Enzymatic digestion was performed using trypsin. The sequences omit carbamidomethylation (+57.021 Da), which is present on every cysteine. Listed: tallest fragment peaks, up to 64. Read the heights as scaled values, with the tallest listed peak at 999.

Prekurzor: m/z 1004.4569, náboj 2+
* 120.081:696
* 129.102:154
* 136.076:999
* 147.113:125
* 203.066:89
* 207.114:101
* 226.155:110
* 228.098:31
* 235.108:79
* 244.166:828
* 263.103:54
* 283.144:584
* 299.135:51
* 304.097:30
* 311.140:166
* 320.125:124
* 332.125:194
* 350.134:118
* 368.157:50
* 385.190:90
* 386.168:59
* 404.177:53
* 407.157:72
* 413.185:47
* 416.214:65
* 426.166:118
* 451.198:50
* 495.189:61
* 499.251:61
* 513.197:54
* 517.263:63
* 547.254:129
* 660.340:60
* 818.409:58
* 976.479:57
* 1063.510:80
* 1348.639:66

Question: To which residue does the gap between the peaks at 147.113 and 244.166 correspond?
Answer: Here the gap is 97.053, a match for proline (P) with its residue mass of 97.053.

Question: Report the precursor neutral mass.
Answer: 2006.899 Da, calculated as (m/z − 1.00728) × 2.

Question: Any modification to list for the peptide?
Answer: Yes, it bears deamidation on N17.

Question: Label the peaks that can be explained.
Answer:
- 147.113: y1+ +K
- 244.166: y2+ +P
- 416.214: y4+ +GN[Deamidated]
- 547.254: y5+ +M
- 660.340: y6+ +I
- 818.409: y8+ +SA
- 976.479: y10+ +SA
- 1063.510: y11+ +S
- 1348.639: y14+ +GDL
- 311.140: b2+ +YF
- 426.166: b3+ +D
- 513.197: b4+ +S
- 129.102: y1-H2O+
- 226.155: y2-H2O+
- 495.189: b4-H2O+
- 283.144: a2+
- 203.066: internal DS
- 207.114: internal SF-CO
- 235.108: internal SF
- 263.103: internal FD
- 304.097: internal MGN[Deamidated]
- 320.125: internal FGD
- 332.125: internal FDS-H2O
- 350.134: internal FDS
- 407.157: internal DSFG
- 120.081: Imm-F
- 136.076: Imm-Y

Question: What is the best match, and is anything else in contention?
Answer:
  YFDSFGDLSSASAIMGN[Deamidated]PK - near certain

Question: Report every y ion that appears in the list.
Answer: y1, y2, y4, y5, y6, y8, y10, y11 and y14.

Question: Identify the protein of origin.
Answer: Hemoglobin subunit beta-1 (Hbb, P02091), residues 42 to 60; it is shared, with other genes numbering 1.